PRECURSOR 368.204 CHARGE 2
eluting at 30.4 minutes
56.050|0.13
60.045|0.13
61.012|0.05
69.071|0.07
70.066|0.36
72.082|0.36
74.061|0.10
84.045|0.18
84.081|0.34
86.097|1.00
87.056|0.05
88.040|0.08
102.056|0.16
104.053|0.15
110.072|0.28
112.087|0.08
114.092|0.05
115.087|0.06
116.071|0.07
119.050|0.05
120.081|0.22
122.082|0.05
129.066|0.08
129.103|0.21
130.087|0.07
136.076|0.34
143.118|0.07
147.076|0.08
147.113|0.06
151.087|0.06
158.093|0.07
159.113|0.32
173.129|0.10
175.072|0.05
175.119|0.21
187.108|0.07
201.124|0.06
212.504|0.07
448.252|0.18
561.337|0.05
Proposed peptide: SSISVSR (30%)
Neutral mass: 734.393 Da
Explained peaks: y1 175.119, y4 448.252, y5 561.337, b2 175.072, y1-NH3 158.093, a1 60.045, a2 147.076, immonium V 72.082, immonium L/I 86.097, immonium R-NH3 112.087

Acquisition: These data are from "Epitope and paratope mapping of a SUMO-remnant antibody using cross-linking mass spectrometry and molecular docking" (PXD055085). The sample was taken from Oryctolagus sp. 'Rabbit_OD'. Experimental condition: material: purified SUMO-remnant antibody; dose: 1 µg antibody; extract: AspN digest. Fragmentation: HCD.